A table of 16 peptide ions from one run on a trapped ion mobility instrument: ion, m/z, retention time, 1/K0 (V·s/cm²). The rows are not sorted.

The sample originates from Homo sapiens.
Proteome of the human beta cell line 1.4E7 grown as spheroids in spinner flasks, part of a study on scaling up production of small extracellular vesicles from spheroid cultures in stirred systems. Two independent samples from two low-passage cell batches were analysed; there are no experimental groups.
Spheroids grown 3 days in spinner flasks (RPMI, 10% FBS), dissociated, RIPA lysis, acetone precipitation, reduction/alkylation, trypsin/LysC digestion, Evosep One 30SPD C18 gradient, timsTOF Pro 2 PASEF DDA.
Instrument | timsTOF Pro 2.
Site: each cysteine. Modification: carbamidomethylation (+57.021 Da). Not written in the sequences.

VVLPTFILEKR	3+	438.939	35.5	0.762
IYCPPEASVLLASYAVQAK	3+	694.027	40.5	0.977
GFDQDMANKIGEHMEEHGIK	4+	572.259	26.5	0.823
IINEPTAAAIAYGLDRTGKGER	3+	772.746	30.6	0.996
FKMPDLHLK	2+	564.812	27.7	0.885
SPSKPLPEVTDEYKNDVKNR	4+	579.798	15.5	0.858
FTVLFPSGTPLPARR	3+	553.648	33.9	0.815
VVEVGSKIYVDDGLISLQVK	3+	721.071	35.7	0.998
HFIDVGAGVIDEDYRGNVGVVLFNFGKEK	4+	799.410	38.9	1.061
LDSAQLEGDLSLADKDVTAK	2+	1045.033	33.0	1.221
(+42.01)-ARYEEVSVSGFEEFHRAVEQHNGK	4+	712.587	32.4	0.929
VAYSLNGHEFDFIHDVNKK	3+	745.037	30.7	0.969
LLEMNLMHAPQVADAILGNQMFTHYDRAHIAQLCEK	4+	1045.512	40.9	1.194
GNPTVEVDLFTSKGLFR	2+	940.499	37.4	1.180
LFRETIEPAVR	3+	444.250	19.8	0.793
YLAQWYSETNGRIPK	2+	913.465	27.4	1.132